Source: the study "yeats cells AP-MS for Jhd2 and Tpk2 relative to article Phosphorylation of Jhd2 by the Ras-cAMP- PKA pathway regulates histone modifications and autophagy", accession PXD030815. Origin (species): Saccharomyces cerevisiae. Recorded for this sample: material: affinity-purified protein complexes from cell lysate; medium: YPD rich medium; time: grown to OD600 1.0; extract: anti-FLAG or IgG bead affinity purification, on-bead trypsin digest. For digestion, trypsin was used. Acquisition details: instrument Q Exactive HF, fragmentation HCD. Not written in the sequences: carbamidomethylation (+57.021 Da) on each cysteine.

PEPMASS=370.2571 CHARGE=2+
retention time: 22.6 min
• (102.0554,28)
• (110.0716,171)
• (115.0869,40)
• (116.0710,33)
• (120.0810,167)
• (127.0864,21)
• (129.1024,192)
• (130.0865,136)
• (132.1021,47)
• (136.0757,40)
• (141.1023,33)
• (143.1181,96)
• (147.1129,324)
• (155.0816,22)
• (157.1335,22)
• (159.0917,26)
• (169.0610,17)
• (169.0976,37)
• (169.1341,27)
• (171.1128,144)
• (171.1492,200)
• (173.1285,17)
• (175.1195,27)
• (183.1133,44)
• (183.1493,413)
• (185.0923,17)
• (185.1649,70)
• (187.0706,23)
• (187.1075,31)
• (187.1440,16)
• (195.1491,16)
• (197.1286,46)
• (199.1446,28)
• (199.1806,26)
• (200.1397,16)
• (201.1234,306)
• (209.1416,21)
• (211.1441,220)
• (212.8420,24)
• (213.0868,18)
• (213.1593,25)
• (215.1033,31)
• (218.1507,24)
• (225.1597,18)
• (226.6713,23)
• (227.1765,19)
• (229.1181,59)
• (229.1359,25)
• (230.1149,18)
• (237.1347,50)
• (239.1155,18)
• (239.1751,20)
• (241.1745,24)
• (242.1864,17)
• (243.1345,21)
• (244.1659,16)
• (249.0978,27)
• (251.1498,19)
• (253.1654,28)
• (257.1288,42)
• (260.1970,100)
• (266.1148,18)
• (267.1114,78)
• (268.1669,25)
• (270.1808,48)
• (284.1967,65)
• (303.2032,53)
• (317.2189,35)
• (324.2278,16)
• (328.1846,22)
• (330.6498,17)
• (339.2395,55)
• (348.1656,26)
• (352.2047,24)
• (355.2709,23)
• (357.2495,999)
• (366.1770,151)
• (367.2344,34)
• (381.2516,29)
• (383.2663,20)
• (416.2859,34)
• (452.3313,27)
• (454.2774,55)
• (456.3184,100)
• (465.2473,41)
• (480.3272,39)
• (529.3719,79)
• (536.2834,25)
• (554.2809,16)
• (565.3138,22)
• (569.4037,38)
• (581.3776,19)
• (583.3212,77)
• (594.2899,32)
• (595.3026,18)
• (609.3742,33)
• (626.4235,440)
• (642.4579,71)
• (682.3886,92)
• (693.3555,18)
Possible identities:
1) IGLVPLK (0.99)
Molecular formula: C36H66N8O8 | Monoisotopic mass: 738.5004 Da | Precursor error: -1.0 ppm | Share of listed intensity explained: 41% | Bond coverage: 6 of 6 | Species: Saccharomyces cerevisiae | Stretches of unproven order: none
Fragment ions:
| m/z | ion |
|---|---|
| 129.10 | y1-H2O |
| 130.09 | y1-NH3 |
| 143.12 | a2 |
| 147.11 | y1 |
| 171.11 | b2 |
| 242.19 | y2-H2O |
| 260.20 | y2 |
| 270.18 | int. GLV |
| 284.20 | b3 |
| 339.24 | y3-H2O |
| 355.27 | a4 |
| 357.25 | y3 |
| 367.23 | int. GLVP |
| 383.27 | b4 |
| 456.32 | y4 |
| 569.40 | y5 |
| 626.42 | y6 |